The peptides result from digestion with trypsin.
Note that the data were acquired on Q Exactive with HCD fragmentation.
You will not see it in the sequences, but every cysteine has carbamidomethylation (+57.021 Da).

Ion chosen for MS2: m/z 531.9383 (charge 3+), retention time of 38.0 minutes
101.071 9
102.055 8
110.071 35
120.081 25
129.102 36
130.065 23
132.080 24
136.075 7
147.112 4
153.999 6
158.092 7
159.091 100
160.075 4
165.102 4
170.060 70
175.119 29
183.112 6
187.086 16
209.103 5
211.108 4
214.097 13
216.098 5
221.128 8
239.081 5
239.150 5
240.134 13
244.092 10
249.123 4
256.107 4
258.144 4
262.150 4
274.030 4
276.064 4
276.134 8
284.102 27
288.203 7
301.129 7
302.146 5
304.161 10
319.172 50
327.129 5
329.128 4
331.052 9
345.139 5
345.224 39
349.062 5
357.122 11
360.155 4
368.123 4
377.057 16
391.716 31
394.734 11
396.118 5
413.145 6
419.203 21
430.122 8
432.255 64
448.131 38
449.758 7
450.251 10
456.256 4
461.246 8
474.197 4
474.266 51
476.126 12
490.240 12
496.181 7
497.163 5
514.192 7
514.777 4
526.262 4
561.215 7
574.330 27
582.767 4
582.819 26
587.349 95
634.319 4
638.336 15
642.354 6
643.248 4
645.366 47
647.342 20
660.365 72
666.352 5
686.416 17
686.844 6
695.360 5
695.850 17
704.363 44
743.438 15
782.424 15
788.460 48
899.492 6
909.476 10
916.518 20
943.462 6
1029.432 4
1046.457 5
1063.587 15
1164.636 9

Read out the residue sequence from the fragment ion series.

The 3+ precursor ion, m/z 531.9383, has neutral mass 1592.793 Da.

y ions in order from the C-terminus, measured from water plus a proton (19.018):
y1 175.119: +156.101 = R
y2 262.150: +87.031 = S
y3 319.172: +57.022 = G
y4 432.255: +113.083 = L/I
y6 660.365: +228.110 = perhaps D + L/I, or E + V, or M + P (order unknown)
y7 788.460: +128.095 = K
y8 916.518: +128.058 = Q
y9 1063.587: +147.069 = F
y10 1164.636: +101.049 = T
MH+ minus the last y ion: 429.16 = a gap (residues unknown)

What the steps support is {429.16}TFQK{228.110}LGSR; they leave the rest open. L stands for leucine or isoleucine, which have the same mass.

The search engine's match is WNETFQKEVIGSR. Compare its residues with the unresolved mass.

429.16 = WNE (calculated 429.165)
228.110 = EV (calculated 228.111)
Peptide mass: 1592.795 Da (calculated).

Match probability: 99%
Assignments:
- imm W, 159.091
- y6, 660.365
- y4, 432.255
- y3, 319.172
- y7, 788.460
- y12^2, 704.363
- y1, 175.119
- b2-NH3, 284.102
- y10^2, 582.819
- imm F, 120.081
- y8, 916.518
- y11^2, 647.342
- y12-NH3^2, 695.850
- y9, 1063.587
- y11-H2O^2, 638.336
- int KE-H2O, 240.134
- y7^2, 394.734
- y8-NH3^2, 450.251
- int NE, 244.092
- y10, 1164.636
- imm Q, 101.071
- int FQ, 276.134
- imm E, 102.055
- int TF-CO, 221.128
- y1-NH3, 158.092
- b4-NH3, 514.192
- y8-H2O^2, 449.758
- b2, 301.129
- b3-NH3, 413.145
- y6-H2O, 642.354
- y8-NH3, 899.492
- b8-NH3, 1046.457
- int NET-H2O, 327.129
- int NET, 345.139
- y3-NH3, 302.146
- y12-H2O^2, 695.360
- int NE-CO, 216.098
- prec-NH3^3, 526.262
- int TF, 249.123
- y2, 262.150
- int KE, 258.144